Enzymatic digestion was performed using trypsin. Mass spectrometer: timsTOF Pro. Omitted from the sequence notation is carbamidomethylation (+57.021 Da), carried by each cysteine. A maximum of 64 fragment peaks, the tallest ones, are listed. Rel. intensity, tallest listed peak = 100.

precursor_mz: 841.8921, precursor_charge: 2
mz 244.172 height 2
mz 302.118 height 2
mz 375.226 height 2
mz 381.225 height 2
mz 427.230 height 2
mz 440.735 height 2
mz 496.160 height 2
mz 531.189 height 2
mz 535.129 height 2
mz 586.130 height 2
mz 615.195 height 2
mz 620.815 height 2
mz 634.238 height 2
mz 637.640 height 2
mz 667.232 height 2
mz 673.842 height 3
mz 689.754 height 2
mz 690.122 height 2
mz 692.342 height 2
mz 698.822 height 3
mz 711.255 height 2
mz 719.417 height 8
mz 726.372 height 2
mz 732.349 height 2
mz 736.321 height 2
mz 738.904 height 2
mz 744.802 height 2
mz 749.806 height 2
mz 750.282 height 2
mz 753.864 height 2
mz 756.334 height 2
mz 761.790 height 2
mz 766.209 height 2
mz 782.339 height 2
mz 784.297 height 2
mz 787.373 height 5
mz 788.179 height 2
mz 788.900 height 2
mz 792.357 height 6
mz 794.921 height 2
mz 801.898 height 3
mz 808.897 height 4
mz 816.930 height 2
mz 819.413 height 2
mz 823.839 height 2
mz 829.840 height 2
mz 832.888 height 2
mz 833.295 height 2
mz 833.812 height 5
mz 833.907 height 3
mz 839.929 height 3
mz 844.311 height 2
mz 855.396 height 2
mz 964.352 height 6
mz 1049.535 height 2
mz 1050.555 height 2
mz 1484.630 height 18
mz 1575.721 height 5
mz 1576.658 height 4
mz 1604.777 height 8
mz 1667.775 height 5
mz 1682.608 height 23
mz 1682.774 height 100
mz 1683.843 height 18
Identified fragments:
381.225 y3 +HPK
719.417 y7
1049.535 y11
1484.630 y14 +CCD
792.357 y15++ +V
634.238 b5
964.352 b9
832.888 parent-H2O++
1682.774 parent
ID: VVCCDGGTDPALGHPK (probable, 90%)
Mass error: +8.6 ppm; Share of listed intensity explained: 46%; Cleavages seen: 5 of 15; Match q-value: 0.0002; Neutral mass: 1681.770 Da